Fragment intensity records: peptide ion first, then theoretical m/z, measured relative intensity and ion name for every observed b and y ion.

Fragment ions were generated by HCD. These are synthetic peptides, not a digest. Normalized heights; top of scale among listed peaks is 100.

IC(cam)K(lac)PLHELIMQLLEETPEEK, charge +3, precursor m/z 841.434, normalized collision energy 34
(147.113,26) (y1)
(276.155,23) (y2)
(502.251,100) (y4)
(603.298,30) (y5)
(732.341,27) (y6)
(861.384,44) (y7)
(974.468,69) (y8)
(1087.552,21) (y9)

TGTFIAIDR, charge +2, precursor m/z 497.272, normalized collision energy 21
(159.076,14) (b2)
(175.119,5) (y1)
(260.124,25) (b3)
(290.146,10) (y2)
(294.179,1) (y5 2+)
(367.713,5) (y6 2+)
(403.230,21) (y3)
(407.193,15) (b4)
(418.237,16) (y7 2+)
(474.267,100) (y4)
(520.277,17) (b5)
(587.351,74) (y5)
(591.314,5) (b6)
(704.398,2) (b7)
(734.420,51) (y6)
(835.467,15) (y7)
(892.489,7) (y8)

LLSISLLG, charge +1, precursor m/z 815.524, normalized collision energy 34
(189.123,14) (y2)
(227.175,51) (b2)
(302.207,3) (y3)
(314.207,100) (b3)
(389.239,3) (y4)
(427.292,33) (b4)
(514.324,47) (b5)
(627.408,18) (b6)
(740.492,3) (b7)